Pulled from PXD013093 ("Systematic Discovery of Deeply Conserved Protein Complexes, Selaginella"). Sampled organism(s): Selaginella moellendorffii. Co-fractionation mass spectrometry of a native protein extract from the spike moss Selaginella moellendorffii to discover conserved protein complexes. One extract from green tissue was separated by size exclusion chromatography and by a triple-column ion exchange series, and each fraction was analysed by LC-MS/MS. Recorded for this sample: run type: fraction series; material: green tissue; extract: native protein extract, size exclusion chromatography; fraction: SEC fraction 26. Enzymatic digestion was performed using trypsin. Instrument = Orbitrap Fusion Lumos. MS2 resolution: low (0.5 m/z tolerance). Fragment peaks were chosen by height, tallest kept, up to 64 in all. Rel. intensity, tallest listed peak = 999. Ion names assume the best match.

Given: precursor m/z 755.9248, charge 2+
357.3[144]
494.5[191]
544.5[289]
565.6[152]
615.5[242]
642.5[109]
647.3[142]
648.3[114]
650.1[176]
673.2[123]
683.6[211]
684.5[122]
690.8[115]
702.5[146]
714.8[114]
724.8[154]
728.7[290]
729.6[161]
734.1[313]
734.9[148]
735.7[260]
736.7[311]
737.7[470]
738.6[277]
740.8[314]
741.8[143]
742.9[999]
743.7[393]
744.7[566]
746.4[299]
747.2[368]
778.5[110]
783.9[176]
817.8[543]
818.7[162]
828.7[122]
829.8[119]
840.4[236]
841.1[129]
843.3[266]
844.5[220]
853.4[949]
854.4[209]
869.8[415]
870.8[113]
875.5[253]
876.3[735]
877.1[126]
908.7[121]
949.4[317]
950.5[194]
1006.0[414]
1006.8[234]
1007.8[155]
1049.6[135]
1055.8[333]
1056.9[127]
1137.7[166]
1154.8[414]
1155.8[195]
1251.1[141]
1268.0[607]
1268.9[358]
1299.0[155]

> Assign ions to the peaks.
357.3 y3 +LPK, 683.6 y6 +NVL, 869.8 y7 +W, 1055.8 y8 +W, 1299.0 y10 +DQ, 650.1 y10(2+), 642.5 b5, 828.7 b6 +W, 1154.8 b9 +NVL, 1268.0 b10 +L, 1137.7 b9-NH3, 747.2 p-H2O(2+), 684.5 y6+i, 870.8 y7+i, 1056.9 y8+i, 1155.8 b9+i, 1268.9 b10+i

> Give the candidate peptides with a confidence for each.
LVDQWWNVLLPK (confidence 0.99)

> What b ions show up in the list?
b5, b6, b9 and b10.

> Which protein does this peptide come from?
Beta-galactosidase (SELMODRAFT_61485, D8R4K0), residues 128 to 139 (other genes whose proteins hold it: 1).

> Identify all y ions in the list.
y3, y6, y7, y8 and y10.

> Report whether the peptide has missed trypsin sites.
No site was missed.